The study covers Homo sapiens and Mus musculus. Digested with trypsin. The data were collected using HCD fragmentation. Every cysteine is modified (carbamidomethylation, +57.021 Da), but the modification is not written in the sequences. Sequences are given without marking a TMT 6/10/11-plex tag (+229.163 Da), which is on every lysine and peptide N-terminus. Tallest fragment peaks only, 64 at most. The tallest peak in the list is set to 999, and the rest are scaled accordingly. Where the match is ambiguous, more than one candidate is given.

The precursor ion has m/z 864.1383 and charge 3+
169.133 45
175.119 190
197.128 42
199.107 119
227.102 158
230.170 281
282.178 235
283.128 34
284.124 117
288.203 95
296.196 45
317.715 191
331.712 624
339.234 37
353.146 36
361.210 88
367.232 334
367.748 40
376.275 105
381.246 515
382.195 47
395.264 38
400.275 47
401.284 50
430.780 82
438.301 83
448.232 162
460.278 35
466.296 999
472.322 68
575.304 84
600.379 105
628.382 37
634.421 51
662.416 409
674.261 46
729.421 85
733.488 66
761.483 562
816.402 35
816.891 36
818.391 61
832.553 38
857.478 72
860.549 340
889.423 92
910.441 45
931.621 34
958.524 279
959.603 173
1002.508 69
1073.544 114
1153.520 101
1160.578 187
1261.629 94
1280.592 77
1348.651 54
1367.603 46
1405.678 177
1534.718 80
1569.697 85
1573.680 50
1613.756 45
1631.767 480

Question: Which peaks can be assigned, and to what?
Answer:
int VP-CO	169.133
y1	175.119
int VP	197.128
int PE-CO	199.107
int PE	227.102
whole tag	230.170
b3²⁺	282.178
int PEG	284.124
y2	288.203
int VPV	296.196
b4²⁺	331.712
a1	339.234
b1	367.232
b5²⁺	381.246
int VPVV	395.264
y3	401.284
b6²⁺	430.780
a2	438.301
b2	466.296
y4	472.322
y5	600.379
a4	634.421
b4	662.416
y6	729.421
a5	733.488
b5	761.483
y15²⁺	816.402
a6	832.553
y7	857.478
b6	860.549
a7	931.621
y8	958.524
b7	959.603
y9	1073.544
y10	1160.578
y11	1261.629
y12	1348.651
y13	1405.678
y14	1534.718
y15-H2O	1613.756
y15	1631.767

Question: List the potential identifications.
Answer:
- HVPVVVVPEGSTSDTQEQAILR: 99%

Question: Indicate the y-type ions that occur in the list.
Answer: y1, y2, y3, y4, y5, y6, y7, y8, y9, y10, y11, y12, y13, y14 and y15.

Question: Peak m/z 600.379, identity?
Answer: m/z 600.379 is identified as y5, representing the last 5 residues (QAILR), charge 1+.

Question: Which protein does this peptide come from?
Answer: Dolichyl-diphosphooligosaccharide--protein glycosyltransferase subunit 2 (Rpn2, Q9DBG6, Mus musculus), residues 268 to 289.

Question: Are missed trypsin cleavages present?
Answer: There are none.